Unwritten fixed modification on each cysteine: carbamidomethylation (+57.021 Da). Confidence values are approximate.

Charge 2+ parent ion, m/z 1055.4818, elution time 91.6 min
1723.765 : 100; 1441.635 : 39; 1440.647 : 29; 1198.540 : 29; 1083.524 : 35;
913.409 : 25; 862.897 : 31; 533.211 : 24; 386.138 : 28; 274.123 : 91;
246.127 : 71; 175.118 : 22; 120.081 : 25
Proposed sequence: CLIPWGANDGLYMTEVDR (90%)
Modified residues: only the fixed ones; Chemical formula: C92H140N24O29S2; Calculated mass: 2108.9659 Da; Matched intensity: 73%; Backbone bonds with an ion: 7 of 17; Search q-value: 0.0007; Precursor neutral mass: 2108.949 Da; Order not shown by the fragments: C1-L2, P4-W5, G6-N8, G10-L11, Y12-D17
Ions assigned: 175.118 y1 | 246.127 a2 | 274.123 b2 | 913.409 y7 | 1083.524 y9 | 1198.540 y10 | 1440.647 y13 | 1723.765 y15

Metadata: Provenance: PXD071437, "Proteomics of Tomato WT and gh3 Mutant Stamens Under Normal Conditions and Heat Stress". Organism: Solanum lycopersicum. Sample details: strain: Micro-Tom; material: stamens from 10 mm floral buds. Protease for the digest: trypsin. Spectra from Q Exactive.